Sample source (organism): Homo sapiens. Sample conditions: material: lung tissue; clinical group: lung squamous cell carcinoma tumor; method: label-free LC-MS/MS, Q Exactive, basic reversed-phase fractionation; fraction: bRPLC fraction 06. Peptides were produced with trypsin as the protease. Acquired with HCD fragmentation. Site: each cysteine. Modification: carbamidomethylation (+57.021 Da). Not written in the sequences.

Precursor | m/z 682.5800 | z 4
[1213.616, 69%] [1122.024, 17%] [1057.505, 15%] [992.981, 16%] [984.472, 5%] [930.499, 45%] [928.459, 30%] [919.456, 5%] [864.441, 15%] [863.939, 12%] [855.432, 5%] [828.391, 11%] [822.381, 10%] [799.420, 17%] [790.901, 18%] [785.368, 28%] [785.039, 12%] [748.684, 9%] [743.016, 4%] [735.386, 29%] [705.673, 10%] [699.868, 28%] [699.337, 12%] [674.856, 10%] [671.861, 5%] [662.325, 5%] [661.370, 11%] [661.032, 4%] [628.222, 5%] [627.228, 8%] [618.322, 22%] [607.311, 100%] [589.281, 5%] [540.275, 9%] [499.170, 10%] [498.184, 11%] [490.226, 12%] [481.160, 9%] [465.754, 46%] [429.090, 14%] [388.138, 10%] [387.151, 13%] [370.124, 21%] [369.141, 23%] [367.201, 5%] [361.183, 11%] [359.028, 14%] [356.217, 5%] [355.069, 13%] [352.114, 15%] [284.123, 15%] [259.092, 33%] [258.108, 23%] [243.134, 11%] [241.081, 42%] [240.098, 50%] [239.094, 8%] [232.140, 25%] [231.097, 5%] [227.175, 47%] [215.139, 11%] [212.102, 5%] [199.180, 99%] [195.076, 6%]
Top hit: ILEQ(+0.98)EEEEEQAGKPGEPSKKEEGR (prob. 0.90); else ILEQEEEEEQAGKPGEPSKKEEGR via the M+1 peak (prob. 0.05)
Calculated mass: 2726.2883 Da | Precursor mass error: +1.0 ppm | From protein: Serrate RNA effector molecule homolog (SRRT, Q9BXP5) | Organism: Homo sapiens | Neutral mass: 2726.291 Da
Interpreted peaks under the best match: {"a2": 199.180, "int(LE-CO)": 215.139, "b2": 227.175, "int(EQ(+0.98)-CO)": 231.097, "y2": 232.140, "int(EQ-H2O)": 240.098, "int(EQ(+0.98)-H2O)": 241.081, "int(LE)": 243.134, "int(EQ)": 258.108, "int(EQ(+0.98))": 259.092, "int(PGE)": 284.123, "b3": 356.217, "y3": 361.183, "int(EEQ-H2O)": 369.141, "int(EEQ)": 387.151, "y8²⁺": 465.754, "y4": 490.226, "y11²⁺": 607.311, "y5": 618.322, "y18³⁺": 662.325, "y13²⁺": 699.868, "y14²⁺": 735.386, "y15-NH3²⁺": 790.901, "y15²⁺": 799.420, "y16-NH3²⁺": 855.432, "y16²⁺": 863.939, "y16²⁺ M+1": 864.441, "y17-H2O²⁺": 919.456, "y17²⁺": 928.459, "y8": 930.499, "y18-NH3²⁺": 984.472, "y18²⁺": 992.981, "y19²⁺": 1057.505, "y20²⁺": 1122.024, "y11": 1213.616}